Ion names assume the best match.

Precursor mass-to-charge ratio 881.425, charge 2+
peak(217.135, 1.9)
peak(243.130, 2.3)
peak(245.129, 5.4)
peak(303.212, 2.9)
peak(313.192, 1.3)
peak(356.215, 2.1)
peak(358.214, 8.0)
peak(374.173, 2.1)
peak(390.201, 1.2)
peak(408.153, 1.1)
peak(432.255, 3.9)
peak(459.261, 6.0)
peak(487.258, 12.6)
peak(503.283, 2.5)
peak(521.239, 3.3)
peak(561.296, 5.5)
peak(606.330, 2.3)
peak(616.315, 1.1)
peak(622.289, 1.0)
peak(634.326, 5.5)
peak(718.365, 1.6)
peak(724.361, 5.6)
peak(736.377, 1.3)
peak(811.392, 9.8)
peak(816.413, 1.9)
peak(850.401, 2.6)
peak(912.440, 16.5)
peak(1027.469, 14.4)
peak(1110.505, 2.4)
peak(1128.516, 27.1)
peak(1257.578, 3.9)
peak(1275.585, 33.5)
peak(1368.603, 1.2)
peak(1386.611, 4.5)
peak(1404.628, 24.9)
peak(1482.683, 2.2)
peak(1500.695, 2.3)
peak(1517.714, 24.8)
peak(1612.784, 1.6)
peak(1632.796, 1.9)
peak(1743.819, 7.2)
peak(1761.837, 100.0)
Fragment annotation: 303.212 y2 +KR, 432.255 y3 +E, 561.296 y4 +E, 724.361 y5 +Y, 811.392 y6 +S, 912.440 y7 +T, 1027.469 y8 +D, 1128.516 y9 +T, 1275.585 y10 +F, 1404.628 y11 +E, 1517.714 y12 +L, 245.129 b2 +ML, 358.214 b3 +L, 487.258 b4 +E, 634.326 b5 +F, 850.401 b7 +TD, 1110.505 y9-H2O, 1257.578 y10-H2O, 1386.611 y11-H2O, 1500.695 y12-NH3, 1612.784 y13-H2O, 616.315 b5-H2O, 217.135 a2, 459.261 a4, 606.330 a5, 1761.837 precursor, 356.215 LLE internal, 390.201 LEF internal, 503.283 LLEF internal
Call: MLLEFTDTSYEEKR
Confidence in the match: 0.99
Modified residues: none; Formula: C77H120N18O27S; Monoisotopic mass: 1760.8291 Da; Protein: Glutathione S-transferase Mu 5 (Gstm5, P48774); Neutral mass: 1760.835 Da; Residues the ladder does not order: M1-L2, K13-R14

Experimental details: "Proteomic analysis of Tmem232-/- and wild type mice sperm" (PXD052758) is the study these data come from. Sample organism: Mus musculus. Sample conditions: material: sperm from caudal epididymis; time: 8 weeks old; multiplexed genotypes: Tmem232 knockout and wild type. Enzyme: trypsin. The instrument used was timsTOF Pro. Note that fragments of known charge are reported as if singly charged.